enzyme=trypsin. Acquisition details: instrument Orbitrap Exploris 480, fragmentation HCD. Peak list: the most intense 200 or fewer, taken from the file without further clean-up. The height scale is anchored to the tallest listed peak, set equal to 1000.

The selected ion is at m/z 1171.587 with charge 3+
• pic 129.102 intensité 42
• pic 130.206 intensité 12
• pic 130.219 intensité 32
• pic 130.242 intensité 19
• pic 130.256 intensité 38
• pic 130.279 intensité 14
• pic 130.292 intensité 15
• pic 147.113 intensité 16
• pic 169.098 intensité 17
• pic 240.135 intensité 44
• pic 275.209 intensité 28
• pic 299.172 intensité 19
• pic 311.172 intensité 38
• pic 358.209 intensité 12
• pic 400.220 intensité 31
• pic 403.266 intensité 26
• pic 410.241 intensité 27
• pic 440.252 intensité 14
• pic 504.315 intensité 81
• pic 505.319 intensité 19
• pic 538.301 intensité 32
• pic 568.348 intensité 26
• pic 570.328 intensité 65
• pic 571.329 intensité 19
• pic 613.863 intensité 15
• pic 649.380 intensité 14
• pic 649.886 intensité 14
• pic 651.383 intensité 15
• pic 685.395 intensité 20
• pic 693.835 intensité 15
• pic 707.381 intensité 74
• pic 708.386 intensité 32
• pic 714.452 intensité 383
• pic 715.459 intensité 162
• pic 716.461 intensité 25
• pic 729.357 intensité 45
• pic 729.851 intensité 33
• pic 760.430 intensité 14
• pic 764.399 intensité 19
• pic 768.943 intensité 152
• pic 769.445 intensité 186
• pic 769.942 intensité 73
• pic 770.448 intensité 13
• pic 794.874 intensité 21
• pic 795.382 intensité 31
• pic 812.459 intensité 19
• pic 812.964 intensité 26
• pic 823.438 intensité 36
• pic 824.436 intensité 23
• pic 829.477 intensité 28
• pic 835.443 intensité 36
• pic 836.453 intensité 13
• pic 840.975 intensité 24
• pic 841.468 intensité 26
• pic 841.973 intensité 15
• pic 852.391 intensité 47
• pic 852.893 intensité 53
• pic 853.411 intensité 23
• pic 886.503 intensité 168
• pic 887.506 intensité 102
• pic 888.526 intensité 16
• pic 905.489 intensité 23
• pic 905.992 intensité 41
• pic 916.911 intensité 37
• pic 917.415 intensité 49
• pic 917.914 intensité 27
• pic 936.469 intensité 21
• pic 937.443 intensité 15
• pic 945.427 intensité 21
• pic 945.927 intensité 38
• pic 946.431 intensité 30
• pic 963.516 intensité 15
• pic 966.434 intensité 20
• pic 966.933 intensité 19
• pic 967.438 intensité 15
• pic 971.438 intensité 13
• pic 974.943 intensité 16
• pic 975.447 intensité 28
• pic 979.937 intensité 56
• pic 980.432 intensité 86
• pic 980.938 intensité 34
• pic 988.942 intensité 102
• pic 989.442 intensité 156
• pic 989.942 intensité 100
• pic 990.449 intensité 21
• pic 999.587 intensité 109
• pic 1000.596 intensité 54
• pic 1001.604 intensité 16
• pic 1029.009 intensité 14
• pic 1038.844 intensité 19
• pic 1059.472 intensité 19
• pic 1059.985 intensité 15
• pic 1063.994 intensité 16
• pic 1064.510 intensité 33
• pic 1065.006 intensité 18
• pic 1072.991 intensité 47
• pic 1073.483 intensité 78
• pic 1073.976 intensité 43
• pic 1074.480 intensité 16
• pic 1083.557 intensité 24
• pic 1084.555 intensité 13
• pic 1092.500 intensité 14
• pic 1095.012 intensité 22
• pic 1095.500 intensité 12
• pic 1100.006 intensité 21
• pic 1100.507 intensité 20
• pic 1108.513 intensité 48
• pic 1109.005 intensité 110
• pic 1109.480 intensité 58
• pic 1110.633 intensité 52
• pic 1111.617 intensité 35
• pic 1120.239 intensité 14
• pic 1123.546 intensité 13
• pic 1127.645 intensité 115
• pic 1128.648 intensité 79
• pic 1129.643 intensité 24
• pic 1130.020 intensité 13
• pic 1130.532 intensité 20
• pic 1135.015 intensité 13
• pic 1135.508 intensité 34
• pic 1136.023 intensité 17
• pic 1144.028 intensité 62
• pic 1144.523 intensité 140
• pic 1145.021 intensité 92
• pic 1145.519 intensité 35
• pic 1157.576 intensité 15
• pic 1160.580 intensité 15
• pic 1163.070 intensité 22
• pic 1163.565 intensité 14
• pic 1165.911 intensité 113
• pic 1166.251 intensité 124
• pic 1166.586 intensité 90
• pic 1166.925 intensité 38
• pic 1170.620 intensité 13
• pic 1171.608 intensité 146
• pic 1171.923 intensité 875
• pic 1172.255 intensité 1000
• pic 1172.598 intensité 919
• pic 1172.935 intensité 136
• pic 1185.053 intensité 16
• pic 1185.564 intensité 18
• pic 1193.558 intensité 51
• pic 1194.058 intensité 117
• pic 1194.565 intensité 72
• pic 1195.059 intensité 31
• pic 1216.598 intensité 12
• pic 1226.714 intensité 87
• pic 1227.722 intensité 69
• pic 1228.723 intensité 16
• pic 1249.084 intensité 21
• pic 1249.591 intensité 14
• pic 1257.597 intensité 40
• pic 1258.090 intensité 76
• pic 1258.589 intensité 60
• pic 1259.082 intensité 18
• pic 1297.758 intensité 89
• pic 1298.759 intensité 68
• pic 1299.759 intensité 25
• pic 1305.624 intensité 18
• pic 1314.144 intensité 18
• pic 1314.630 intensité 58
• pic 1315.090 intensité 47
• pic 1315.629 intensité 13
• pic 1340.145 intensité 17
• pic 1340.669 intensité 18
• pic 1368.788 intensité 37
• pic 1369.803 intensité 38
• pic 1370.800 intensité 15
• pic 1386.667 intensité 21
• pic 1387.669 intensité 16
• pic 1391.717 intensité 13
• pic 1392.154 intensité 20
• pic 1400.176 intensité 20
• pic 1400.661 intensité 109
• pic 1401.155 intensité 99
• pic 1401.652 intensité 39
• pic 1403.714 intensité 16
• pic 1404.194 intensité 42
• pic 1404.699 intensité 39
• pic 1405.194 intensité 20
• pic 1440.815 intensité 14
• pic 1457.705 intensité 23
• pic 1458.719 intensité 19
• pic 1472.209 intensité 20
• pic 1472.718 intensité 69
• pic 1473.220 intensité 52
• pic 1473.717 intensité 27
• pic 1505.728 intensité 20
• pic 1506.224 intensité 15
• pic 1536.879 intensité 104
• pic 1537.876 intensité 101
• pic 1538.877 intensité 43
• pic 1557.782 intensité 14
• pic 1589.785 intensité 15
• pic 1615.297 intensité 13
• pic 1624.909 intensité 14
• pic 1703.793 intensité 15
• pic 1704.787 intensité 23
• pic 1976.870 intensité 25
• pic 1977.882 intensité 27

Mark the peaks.
129.102 is a(2), 147.113 is y(1), 169.098 is internal-PA, 240.135 is internal-PAA, 275.209 is y(2), 299.172 is internal-AVQ, 311.172 is internal-PAAA, 358.209 is internal-TQK, 400.220 is b(4), 403.266 is y(3), 410.241 is internal-PAAAV, 440.252 is internal-PITQ, 504.315 is y(4), 505.319 is y(4) iso1, 538.301 is internal-PAAAVQ, 568.348 is internal-PITQK, 570.328 is b(6), 571.329 is b(6) iso1, 613.863 is y(11)++, 649.380 is y(12)++, 649.886 is y(12)++ iso1, 693.835 is b(14)++, 707.381 is b(7), 708.386 is b(7) iso1, 714.452 is y(6), 715.459 is y(6) iso1, 716.461 is y(6) iso2, 729.357 is b(15)++, 760.430 is y(15)-NH3++, 764.399 is b(8), 768.943 is y(15)++, 769.445 is y(15)++ iso1, 769.942 is y(15)++ iso2, 770.448 is y(15)++ iso3, 794.874 is b(16)++, 795.382 is b(16)++ iso1, 812.459 is y(16)++, 812.964 is y(16)++ iso1, 829.477 is y(7), 835.443 is b(9), 836.453 is b(9) iso1, 840.975 is y(17)++, 852.391 is b(17)++, 852.893 is b(17)++ iso1, 886.503 is y(8), 887.506 is y(8) iso1, 905.489 is y(18)++, 905.992 is y(18)++ iso1, 916.911 is b(18)++, 917.415 is b(18)++ iso1, 917.914 is b(18)++ iso2, 945.427 is b(19)++, 945.927 is b(19)++ iso1, 946.431 is b(19)++ iso2, 979.937 is b(20)-H2O++, 980.432 is b(20)-NH3++, 980.938 is b(20)-NH3++ iso1, 988.942 is b(20)++, 989.442 is b(20)++ iso1, 989.942 is b(20)++ iso2, 990.449 is b(20)++ iso3, 999.587 is y(9), 1000.596 is y(9) iso1, 1001.604 is y(9) iso2, 1072.991 is b(22)++, 1083.557 is b(11), 1084.555 is b(11) iso1, 1108.513 is b(23)++, 1110.633 is y(10)-NH3, 1127.645 is y(10), 1128.648 is y(10) iso1, 1129.643 is y(10) iso2, 1135.015 is b(24)-H2O++, 1135.508 is b(24)-NH3++, 1144.028 is b(24)++, 1144.523 is b(24)++ iso1, 1145.021 is b(24)++ iso2, 1145.519 is b(24)++ iso3, 1163.070 is y(23)-H2O++, 1163.565 is y(23)-H2O++ iso1, 1165.911 is parent-NH3+++, 1166.251 is parent-NH3+++ iso1, 1166.586 is parent-NH3+++ iso2, 1166.925 is parent-NH3+++ iso3, 1185.053 is b(25)-NH3++, 1185.564 is b(25)-NH3++ iso1, 1193.558 is b(25)++, 1194.058 is b(25)++ iso1, 1194.565 is b(25)++ iso2, 1195.059 is b(25)++ iso3, 1226.714 is y(11), 1227.722 is y(11) iso1, 1228.723 is y(11) iso2, 1249.084 is b(26)-NH3++, 1249.591 is b(26)-NH3++ iso1, 1257.597 is b(26)++, 1258.090 is b(26)++ iso1, 1258.589 is b(26)++ iso2, 1259.082 is b(26)++ iso3, 1297.758 is y(12), 1298.759 is y(12) iso1, 1299.759 is y(12) iso2, 1305.624 is b(27)-NH3++, 1314.144 is b(27)++, 1368.788 is y(13), 1369.803 is y(13) iso1, 1370.800 is y(13) iso2, 1386.667 is b(14), 1387.669 is b(14) iso1, 1457.705 is b(15), 1458.719 is b(15) iso1, 1472.209 is y(29)++, 1536.879 is y(15), 1537.876 is y(15) iso1, 1538.877 is y(15) iso2, 1703.793 is b(17), 1704.787 is b(17) iso1, 1976.870 is b(20), 1977.882 is b(20) iso1

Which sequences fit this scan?
* VGKDGIHGATFSSEAMDEGSPAAAVQIGDPITQKK, probability 0.99

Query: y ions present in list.
y1, y2, y3, y4, y6, y7, y8, y9, y10, y11, y12, y13, y15, y16, y17, y18 and y29.

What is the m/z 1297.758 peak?
The peak at m/z 1297.758 is assigned to y(12), which represents the last 12 residues (AVQIGDPITQKK), charge 1+.

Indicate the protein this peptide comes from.
Phosphoribosylformylglycinamidine synthase subunit PurL (purL, Q6M0T9, Methanococcus maripaludis), residues 453 to 487.